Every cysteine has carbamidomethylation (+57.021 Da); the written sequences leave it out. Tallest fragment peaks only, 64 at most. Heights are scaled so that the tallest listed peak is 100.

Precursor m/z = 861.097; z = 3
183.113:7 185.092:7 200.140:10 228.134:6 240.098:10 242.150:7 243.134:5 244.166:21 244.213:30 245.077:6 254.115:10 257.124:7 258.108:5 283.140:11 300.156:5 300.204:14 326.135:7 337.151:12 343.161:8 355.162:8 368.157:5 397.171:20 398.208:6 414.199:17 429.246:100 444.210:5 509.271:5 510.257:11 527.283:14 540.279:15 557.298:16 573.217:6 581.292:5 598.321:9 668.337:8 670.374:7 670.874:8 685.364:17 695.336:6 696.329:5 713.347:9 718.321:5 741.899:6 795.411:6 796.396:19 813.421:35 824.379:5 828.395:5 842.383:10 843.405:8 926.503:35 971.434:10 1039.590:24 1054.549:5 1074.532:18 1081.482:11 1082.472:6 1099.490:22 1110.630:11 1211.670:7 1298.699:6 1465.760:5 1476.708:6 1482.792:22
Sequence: QVDAIADEEQPSSTALIQQQPGQK [99%]
Mods: none | Formula: C108H177N31O42 | Monoisotopic mass: 2580.2667 Da | Backbone bonds with an ion: 18 of 23 | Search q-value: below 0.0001 | Residues whose order the peaks leave open: Q1-V2, P11-S12, P21-K24
Marked peaks: y4 429.246; y5 +Q 557.298; y6 +Q 685.364; y7 +Q 813.421; y8 +I 926.503; y9 +L 1039.590; y10 +A 1110.630; y11 +T 1211.670; y12 +S 1298.699; y14 +PS 1482.792; y14²⁺ 741.899; b2 +QV 228.134; b3 +D 343.161; b4 +A 414.199; b5 +I 527.283; b6 +A 598.321; b7 +D 713.347; b8 +E 842.383; b9 +E 971.434; b10 +Q 1099.490; y5-NH3 540.279; y6-NH3 668.337; y7-NH3 796.396; y14-NH3 1465.760; b3-NH3 326.135; b4-NH3 397.171; b5-H2O 509.271; b5-NH3 510.257; b6-NH3 581.292; b7-H2O 695.336; b8-H2O 824.379; b10-H2O 1081.482; b10-NH3 1082.472; a2 200.140; PS internal 185.092; EQ-H2O internal 240.098; IQ internal 242.150; DE internal 245.077; QQ internal 257.124; EQ internal 258.108; QPG internal 283.140; DAI internal 300.156; EQP-H2O internal 337.151; EQP internal 355.162; PSSTA internal 444.210

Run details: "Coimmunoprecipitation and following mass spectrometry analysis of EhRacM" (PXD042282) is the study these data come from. Sample organism: Entamoeba histolytica HM-1:IMSS. Experimental condition: strain: HM-1:IMSS; material: trophozoites; genotype: empty vector (pEhEx-HA mock); treatment: DSP crosslinking; medium: BIS medium; extract: anti-HA co-immunoprecipitation eluate. The proteins were cleaved with trypsin. The peptides were measured on Orbitrap Fusion Lumos.